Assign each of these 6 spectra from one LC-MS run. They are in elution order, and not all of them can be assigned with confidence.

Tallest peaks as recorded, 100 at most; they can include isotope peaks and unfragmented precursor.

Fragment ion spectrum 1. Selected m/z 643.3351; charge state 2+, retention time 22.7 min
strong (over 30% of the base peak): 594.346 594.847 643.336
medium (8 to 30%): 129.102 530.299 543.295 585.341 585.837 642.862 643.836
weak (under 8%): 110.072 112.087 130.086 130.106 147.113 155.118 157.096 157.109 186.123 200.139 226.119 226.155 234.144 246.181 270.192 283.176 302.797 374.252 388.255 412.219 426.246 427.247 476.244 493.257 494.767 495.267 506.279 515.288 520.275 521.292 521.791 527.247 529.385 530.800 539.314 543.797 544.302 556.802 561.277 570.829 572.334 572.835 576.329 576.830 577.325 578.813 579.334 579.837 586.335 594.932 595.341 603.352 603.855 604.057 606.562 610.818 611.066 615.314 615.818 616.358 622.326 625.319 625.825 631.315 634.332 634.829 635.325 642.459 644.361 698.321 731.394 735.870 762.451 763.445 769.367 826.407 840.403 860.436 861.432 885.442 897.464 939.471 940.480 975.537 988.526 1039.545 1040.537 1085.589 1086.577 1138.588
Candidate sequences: {"RLSS[Phospho]LRASTSK": 0.50, "RLS[Phospho]SLRASTSK": 0.25}
These differ only in where the modification sits.
Observed mass: 1284.656 Da
Marked peaks, assuming the first: 112.087 R-17 immonium | 129.102 y1-18 | 130.086 y1-17 | 130.106 y1-18 13C | 147.113 y1 | 234.144 y2 | 270.192 b2 | 426.246 b4-98 | 427.247 b4-98 13C | 476.244 b8(2+) | 493.257 y5 | 521.292 b10-98(2+) | 521.791 b10-98(2+) 13C | 561.277 b10-18(2+) | 594.346 parent-98(2+) | 594.847 parent-98(2+) 13C | 634.332 parent-18(2+) | 634.829 parent-18(2+) 13C | 635.325 parent-18(2+) 13C2 | 643.336 parent(2+) | 643.836 parent(2+) 13C | 762.451 y7

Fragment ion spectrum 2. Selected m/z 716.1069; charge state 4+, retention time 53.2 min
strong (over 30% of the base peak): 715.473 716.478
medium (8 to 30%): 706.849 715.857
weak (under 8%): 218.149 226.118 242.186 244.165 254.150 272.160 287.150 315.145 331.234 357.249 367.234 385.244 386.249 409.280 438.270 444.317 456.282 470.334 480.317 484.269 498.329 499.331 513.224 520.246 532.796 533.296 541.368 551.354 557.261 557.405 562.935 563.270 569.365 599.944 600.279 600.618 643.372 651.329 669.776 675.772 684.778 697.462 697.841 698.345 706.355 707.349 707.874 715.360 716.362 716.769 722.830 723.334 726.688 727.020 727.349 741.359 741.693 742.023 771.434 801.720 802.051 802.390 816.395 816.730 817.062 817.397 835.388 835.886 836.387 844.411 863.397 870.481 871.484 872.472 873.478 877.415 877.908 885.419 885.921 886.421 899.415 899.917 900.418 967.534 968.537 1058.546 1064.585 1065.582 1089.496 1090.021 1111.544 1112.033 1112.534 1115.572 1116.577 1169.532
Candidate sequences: {"MLKPQPPQQTS[Phospho]QPQQPPPTQQAVAR": 0.30, "MLKPQPPQQT[Phospho]SQPQQPPPTQQAVAR": 0.20}
These differ only in where the modification sits.
Observed mass: 2860.398 Da
Marked peaks, assuming the first: 484.269 y9(2+) | 532.796 y10(2+) | 533.296 y10(2+) 13C | 722.830 b12(2+) | 723.334 b12(2+) 13C | 835.388 b14(2+) | 835.886 b14(2+) 13C | 836.387 b14(2+) 13C2 | 870.481 y8 | 871.484 y8 13C | 899.415 b15(2+) | 899.917 b15(2+) 13C | 900.418 b15(2+) 13C2 | 967.534 y9 | 968.537 y9 13C | 1064.585 y10 | 1065.582 y10 13C

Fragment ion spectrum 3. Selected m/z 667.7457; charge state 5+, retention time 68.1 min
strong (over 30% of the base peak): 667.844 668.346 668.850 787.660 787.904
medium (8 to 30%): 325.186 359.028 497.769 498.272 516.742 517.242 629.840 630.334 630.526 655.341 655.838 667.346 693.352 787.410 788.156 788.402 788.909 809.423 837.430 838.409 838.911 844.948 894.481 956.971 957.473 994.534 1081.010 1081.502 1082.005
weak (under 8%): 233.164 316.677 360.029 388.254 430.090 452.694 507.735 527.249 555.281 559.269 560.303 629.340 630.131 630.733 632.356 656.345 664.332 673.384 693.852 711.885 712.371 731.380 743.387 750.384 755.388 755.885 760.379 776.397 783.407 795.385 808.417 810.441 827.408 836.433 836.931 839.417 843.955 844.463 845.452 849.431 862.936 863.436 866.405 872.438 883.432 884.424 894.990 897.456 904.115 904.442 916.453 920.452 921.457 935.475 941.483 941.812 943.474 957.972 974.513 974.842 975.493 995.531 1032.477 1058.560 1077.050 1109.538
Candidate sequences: {"TSPQVLGHILKPGTTESGALSLDPSHIGDLQK plus a calcium ion in place of two protons (+37.947 Da), site not determined": 0.90}
Observed mass: 3333.692 Da
Marked peaks: 325.186 internal PQV | 388.254 y3 | 497.769 y9(2+) | 498.272 y9(2+) 13C | 555.281 y10(2+) | 560.303 y5 | 630.131 y30(5+) | 630.334 y30(5+) 13C | 655.341 y12(2+) | 655.838 y12(2+) 13C | 656.345 y12(2+) 13C2 | 664.332 parent-17(5+) | 673.384 y6 | 711.885 y13(2+) | 810.441 y7 | 849.431 b16(2+) | 884.424 b17-17(2+) | 921.457 b18(2+) | 941.483 y27(3+) | 941.812 y27(3+) 13C | 956.971 b19(2+) | 957.473 b19(2+) 13C | 957.972 b19(2+) 13C2 | 974.513 y28(3+) | 974.842 y28(3+) 13C | 994.534 y9 | 995.531 y9 13C | 1032.477 y20(2+) | 1081.010 y21(2+) | 1109.538 y10

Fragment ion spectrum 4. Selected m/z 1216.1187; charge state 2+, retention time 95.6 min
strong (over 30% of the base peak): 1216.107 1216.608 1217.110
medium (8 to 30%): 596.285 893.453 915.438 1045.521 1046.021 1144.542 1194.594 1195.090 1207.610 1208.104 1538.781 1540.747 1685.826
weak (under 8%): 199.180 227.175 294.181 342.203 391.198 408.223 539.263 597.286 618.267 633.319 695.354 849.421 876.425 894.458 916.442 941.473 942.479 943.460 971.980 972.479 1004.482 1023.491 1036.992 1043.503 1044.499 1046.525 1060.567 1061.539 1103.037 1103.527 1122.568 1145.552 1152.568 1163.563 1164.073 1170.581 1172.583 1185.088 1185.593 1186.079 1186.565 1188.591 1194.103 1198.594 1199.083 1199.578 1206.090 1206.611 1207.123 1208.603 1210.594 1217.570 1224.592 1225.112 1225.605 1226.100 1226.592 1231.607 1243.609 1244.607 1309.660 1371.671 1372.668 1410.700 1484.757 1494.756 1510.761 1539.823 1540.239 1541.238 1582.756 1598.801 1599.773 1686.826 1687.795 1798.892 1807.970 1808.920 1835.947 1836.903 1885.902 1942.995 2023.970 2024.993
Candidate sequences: unassigned
Observed mass: 2430.223 Da

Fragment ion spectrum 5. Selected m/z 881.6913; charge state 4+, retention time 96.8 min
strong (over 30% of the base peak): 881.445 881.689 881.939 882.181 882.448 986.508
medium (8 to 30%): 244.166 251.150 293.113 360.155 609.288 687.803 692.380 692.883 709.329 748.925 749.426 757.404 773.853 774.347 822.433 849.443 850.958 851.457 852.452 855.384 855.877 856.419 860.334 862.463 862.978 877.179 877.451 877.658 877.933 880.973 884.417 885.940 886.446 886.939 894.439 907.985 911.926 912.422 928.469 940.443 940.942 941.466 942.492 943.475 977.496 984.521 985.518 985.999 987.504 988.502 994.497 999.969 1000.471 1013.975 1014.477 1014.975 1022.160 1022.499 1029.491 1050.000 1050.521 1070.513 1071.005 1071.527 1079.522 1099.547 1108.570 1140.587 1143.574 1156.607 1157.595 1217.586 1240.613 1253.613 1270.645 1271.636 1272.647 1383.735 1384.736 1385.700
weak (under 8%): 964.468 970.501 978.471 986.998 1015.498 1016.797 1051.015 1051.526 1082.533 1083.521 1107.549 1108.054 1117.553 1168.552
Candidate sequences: {"SSLSEKGRQEDAEEYLGFILNGLHEEMLSLK via the M+1 peak": 0.90}
Bond coverage: 13 of 30; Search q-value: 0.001; Observed mass: 3522.736 Da (M+1 peak); Residues the ladder does not order: S1-K6, G7-D11, A12-E13, G22-L23, E25-K31
Marked peaks: 609.288 b11(2+) | 692.380 y12(2+) | 692.883 y12(2+) 13C | 709.329 b13(2+) | 748.925 y13(2+) | 749.426 y13(2+) 13C | 773.853 b14(2+) | 822.433 y14(2+) | 849.443 y7 | 850.958 y15(2+) | 851.457 y15(2+) 13C | 855.384 b15(2+) | 877.179 parent-17(4+) | 881.445 parent(4+) | 881.689 parent(4+) 13C | 881.939 parent(4+) 13C2 | 911.926 b16(2+) | 912.422 b16(2+) 13C | 940.443 b17(2+) | 940.942 b17(2+) 13C | 964.468 y25(3+) | 986.508 y8 | 987.504 y8 13C | 988.502 y8 13C2 | 1013.975 b18(2+) | 1014.477 b18(2+) 13C | 1014.975 b18(2+) 13C2 | 1070.513 b19(2+) | 1071.005 b19(2+) 13C | 1156.607 y10 | 1217.586 b11 | 1253.613 y11-17 | 1270.645 y11 | 1383.735 y12 | 1384.736 y12 13C

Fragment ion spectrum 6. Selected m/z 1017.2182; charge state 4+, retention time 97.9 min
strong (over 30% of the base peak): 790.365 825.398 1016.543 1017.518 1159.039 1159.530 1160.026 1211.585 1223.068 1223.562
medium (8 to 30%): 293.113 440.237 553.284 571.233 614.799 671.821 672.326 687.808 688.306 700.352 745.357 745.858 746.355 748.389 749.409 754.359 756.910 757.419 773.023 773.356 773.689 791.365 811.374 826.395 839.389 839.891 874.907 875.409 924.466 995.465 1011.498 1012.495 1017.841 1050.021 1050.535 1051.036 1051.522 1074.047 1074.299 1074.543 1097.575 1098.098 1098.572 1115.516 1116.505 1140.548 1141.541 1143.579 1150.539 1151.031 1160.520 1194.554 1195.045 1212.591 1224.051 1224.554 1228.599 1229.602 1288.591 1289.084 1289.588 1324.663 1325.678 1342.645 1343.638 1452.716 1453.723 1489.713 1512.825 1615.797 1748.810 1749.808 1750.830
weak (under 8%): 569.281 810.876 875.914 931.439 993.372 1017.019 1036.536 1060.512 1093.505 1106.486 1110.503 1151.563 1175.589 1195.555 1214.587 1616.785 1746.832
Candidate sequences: {"FRNGWEPPMLNFMGAPTEQDMYQLAESVANAEHQR via the M+1 peak": 0.99}
Bond coverage: 23 of 34; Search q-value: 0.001; Observed mass: 4064.844 Da (M+1 peak); Residues the ladder does not order: F1-E6, P7-M9, T17-E18, N30-A31, H33-R35
Marked peaks: 440.237 y3 | 553.284 internal PPMLN | 569.281 y4 | 571.233 internal PTEQD | 614.799 b10(2+) | 671.821 b11(2+) | 672.326 b11(2+) 13C | 700.352 internal PPMLNF | 745.357 b12(2+) | 745.858 b12(2+) 13C | 746.355 b12(2+) 13C2 | 754.359 y6 | 773.023 y20(3+) | 773.356 y20(3+) 13C | 773.689 y20(3+) 13C2 | 790.365 b6 | 791.365 b6 13C | 810.876 b13(2+) | 811.374 b13(2+) 13C | 825.398 y7 | 826.395 y7 13C | 839.389 b14(2+) | 839.891 b14(2+) 13C | 874.907 b15(2+) | 875.409 b15(2+) 13C | 875.914 b15(2+) 13C2 | 924.466 y8 | 931.439 y16(2+) | 995.465 y17(2+) | 1011.498 y9 | 1012.495 y9 13C | 1093.505 b19-18(2+) | 1110.503 y19(2+) | 1115.516 b9 | 1140.548 y10 | 1150.539 y20-17(2+) | 1151.031 y20-17(2+) 13C | 1159.039 y20(2+) | 1194.554 y21(2+) | 1211.585 y11 | 1212.591 y11 13C | 1223.068 y22(2+) | 1223.562 y22(2+) 13C | 1228.599 b10 | 1229.602 b10 13C | 1288.591 y23(2+) | 1289.084 y23(2+) 13C | 1289.588 y23(2+) 13C2 | 1324.663 y12 | 1342.645 b11 | 1343.638 b11 13C | 1452.716 y13 | 1453.723 y13 13C | 1489.713 b12 | 1615.797 y14 | 1746.832 y15 | 1748.810 b15 | 1749.808 b15 13C

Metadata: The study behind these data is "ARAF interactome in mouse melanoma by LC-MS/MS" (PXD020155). Species: Mus musculus. Conditions of this sample: strain: NRAS-mutated mouse melanoma cells; material: cultured melanoma cells; medium: HAM F-12 with 10% fetal bovine serum; extract: anti-ARAF immunoprecipitation, on-bead tryptic digest. Proteolysis: trypsin. Instrument = Q Exactive HF-X; fragmentation = HCD.